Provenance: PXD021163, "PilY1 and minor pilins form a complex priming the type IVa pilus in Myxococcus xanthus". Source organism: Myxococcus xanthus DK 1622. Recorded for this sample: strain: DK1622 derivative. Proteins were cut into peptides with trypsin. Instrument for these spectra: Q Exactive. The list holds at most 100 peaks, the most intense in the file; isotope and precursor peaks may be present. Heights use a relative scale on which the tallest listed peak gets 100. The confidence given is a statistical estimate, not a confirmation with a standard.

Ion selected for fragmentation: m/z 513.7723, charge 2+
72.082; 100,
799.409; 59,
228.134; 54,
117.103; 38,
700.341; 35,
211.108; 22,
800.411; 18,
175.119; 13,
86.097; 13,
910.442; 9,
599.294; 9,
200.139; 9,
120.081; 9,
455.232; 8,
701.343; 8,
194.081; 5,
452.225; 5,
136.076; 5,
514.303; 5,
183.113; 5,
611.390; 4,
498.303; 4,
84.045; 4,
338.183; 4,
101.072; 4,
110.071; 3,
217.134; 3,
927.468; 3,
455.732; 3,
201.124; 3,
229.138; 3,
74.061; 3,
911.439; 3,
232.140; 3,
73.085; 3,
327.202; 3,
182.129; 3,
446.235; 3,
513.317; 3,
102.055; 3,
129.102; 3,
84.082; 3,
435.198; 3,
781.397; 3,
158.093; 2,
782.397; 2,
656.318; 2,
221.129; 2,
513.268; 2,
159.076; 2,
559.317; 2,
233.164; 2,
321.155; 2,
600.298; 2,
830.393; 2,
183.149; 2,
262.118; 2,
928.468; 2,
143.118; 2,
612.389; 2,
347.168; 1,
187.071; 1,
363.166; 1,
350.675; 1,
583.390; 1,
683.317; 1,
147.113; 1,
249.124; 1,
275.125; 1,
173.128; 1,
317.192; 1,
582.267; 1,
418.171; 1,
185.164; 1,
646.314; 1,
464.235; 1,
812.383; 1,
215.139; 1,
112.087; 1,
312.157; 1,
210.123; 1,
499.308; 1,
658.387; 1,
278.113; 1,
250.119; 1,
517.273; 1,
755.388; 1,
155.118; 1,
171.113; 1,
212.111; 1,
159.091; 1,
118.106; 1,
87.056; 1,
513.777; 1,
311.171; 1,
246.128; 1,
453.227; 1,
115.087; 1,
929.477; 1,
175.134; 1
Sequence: VQVTFNYR, 0.99
Modifications: none
Chemical formula: C47H71N13O13
Calculated mass: 1025.5294 Da
Error: +0.6 ppm
Matched intensity: 76%
Source protein: TadE-like domain-containing protein (MXAN_1146, Q1DD67)
Organism: Myxococcus xanthus
Order not fixed by the main ion series: none
Annotated peaks:
72.082	imm V
73.085	imm V iso1
74.061	imm T
84.045	imm Q-NH3
87.056	imm N
101.072	imm Q
112.087	imm R-NH3
120.081	imm F
136.076	imm Y
158.093	y(1)-NH3
173.128	internal VT-CO
175.119	y(1)
183.113	internal VT-H2O
200.139	a(2)
201.124	internal VT
210.123	b(2)-H2O
211.108	b(2)-NH3
212.111	b(2)-NH3 iso1
221.129	internal TF-CO
228.134	b(2)
229.138	b(2) iso1
249.124	internal TF
250.119	internal NY-CO
262.118	internal FN
278.113	internal NY
321.155	y(2)-NH3
327.202	b(3)
338.183	y(2)
350.675	y(5)²⁺
363.166	internal TFN
435.198	y(3)-NH3
452.225	y(3)
453.227	y(3) iso1
455.232	y(7)-H2O²⁺
455.732	y(7)-H2O²⁺ iso1
464.235	y(7)²⁺
582.267	y(4)-NH3
599.294	y(4)
600.298	y(4) iso1
683.317	y(5)-NH3
700.341	y(5)
701.343	y(5) iso1
781.397	y(6)-H2O
782.397	y(6)-H2O iso1
799.409	y(6)
800.411	y(6) iso1
910.442	y(7)-NH3
911.439	y(7)-NH3 iso1
927.468	y(7)
928.468	y(7) iso1
929.477	y(7) iso2